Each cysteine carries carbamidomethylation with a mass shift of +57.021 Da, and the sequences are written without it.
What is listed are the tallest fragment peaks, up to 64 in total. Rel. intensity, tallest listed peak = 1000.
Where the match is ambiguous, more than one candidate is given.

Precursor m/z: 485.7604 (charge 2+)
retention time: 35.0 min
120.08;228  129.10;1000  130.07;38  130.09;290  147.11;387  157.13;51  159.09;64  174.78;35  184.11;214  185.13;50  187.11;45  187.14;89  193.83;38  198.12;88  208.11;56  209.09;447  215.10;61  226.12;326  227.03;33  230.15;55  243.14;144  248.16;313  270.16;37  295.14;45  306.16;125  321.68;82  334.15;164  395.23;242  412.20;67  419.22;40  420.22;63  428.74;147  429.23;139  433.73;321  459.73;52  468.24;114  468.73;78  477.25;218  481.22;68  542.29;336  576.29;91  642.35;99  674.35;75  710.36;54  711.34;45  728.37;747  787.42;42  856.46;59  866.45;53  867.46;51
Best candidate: NKWFFTK
Reliability: 99%
Alternative assignments: none
Modifications: none | Monoisotopic mass: 969.5072 Da | Protein: Large ribosomal subunit protein eL27 (rpl-27, P91914) | Location: 127-133
Peak annotations:
| m/z | ion |
|---|---|
| 129.10 | y1-H2O |
| 728.37 | y5 |
| 147.11 | y1 |
| 542.29 | y4 |
| 226.12 | b2-NH3 |
| 248.16 | y2 |
| 130.09 | y1-NH3 |
| 395.23 | y3 |
| 120.08 | imm(F) |
| 477.25 | precursor-NH3²⁺ |
| 334.15 | int WF |
| 428.74 | y6²⁺ |
| 243.14 | b2 |
| 429.23 | b3 |
| 306.16 | int WF-CO |
| 576.29 | b4 |
| 481.22 | int WFF |
| 412.20 | b3-NH3 |
| 159.09 | imm(W) |
| 420.22 | y6-NH3²⁺ |
| 856.46 | y6 |
| 230.15 | y2-H2O |
| 710.36 | y5-H2O |
| 711.34 | y5-NH3 |
| 295.14 | int FF |

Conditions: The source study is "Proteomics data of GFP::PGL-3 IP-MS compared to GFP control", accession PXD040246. Taxonomy: Caenorhabditis elegans. Conditions of this sample: material: embryos; treatment: heat stress (26 °C); extract: GFP-Trap immunoprecipitation. Digested with trypsin. Instrument: Orbitrap Exploris 480, HCD.